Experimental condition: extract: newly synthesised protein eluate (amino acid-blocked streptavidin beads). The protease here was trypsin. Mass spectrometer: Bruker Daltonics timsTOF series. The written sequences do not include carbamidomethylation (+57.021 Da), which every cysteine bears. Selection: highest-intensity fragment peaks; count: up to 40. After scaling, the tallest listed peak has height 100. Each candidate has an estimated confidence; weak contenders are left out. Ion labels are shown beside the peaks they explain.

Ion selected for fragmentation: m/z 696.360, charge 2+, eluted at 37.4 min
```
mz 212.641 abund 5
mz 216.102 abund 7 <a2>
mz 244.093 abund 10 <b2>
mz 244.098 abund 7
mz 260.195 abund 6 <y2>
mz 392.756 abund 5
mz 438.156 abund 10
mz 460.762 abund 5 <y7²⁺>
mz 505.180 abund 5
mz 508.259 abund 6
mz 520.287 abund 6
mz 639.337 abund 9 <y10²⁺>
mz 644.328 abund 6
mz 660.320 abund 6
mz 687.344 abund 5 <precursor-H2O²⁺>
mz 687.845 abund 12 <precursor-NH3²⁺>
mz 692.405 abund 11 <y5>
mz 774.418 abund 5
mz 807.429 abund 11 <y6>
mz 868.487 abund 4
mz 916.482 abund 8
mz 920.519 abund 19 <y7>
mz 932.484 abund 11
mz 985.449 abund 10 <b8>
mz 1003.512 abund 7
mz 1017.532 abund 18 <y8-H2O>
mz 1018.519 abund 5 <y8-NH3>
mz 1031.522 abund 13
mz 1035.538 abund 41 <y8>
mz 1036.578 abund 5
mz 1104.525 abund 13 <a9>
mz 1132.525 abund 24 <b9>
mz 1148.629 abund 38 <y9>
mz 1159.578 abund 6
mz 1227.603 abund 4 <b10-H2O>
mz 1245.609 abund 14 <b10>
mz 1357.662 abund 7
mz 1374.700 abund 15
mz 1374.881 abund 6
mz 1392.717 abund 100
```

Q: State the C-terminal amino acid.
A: K (lysine).

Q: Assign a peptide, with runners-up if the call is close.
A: NELDLDREFLK 0.99

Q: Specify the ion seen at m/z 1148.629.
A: Assignment for m/z 1148.629: y9, i.e. the last 9 residues (LDLDREFLK), charge 1+.

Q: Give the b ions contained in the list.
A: b2, b8, b9 and b10.

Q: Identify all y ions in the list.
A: y2, y5, y6, y7, y8, y9 and y10.